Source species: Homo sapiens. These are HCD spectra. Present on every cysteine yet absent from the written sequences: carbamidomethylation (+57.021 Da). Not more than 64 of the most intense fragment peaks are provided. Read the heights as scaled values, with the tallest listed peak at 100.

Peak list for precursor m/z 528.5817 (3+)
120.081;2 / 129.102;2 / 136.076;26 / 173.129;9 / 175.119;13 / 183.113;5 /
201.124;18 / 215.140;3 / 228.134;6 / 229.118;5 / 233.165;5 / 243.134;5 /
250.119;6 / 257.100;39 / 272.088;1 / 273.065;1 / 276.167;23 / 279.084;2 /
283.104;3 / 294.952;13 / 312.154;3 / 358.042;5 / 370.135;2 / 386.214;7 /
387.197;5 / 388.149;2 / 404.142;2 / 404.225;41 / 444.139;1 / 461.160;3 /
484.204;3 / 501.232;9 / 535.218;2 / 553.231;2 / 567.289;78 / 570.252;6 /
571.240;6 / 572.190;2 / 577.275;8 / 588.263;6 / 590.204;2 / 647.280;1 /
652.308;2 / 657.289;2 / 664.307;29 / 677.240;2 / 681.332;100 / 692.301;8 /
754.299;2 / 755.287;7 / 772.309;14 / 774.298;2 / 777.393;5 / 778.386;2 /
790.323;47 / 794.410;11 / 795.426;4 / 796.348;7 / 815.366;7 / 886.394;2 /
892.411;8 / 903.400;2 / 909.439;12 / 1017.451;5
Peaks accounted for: {"175.119": "y1 +R", "276.167": "y2 +T", "404.225": "y3 +Q", "567.289": "y4 +Y", "681.332": "y5 +N", "794.410": "y6 +I", "909.439": "y7 +D", "201.124": "b2 +LS", "501.232": "b5 +EGN", "588.263": "b6 +S", "790.323": "b8 +SD", "903.400": "b9 +I", "1017.451": "b10 +N", "386.214": "y3-18", "387.197": "y3-17", "664.307": "y5-17", "777.393": "y6-17", "892.411": "y7-17", "183.113": "b2-18", "312.154": "b3-18", "484.204": "b5-17", "570.252": "b6-18", "571.240": "b6-17", "657.289": "b7-18", "772.309": "b8-18", "173.129": "a2", "228.134": "internal-IN", "229.118": "internal-DI", "388.149": "internal-SEGN", "404.142": "internal-NSSD", "136.076": "Imm-Y"}
First choice: LSEGNSSDINYQTR (prob. 99%)
PTMs: none | Monoisotopic mass: 1582.7223 Da | Matched intensity: 77% | Cleavages seen: 10 of 13 | Precursor neutral mass: 1582.723 Da | Residues whose order the peaks leave open: L1-S2, E3-N5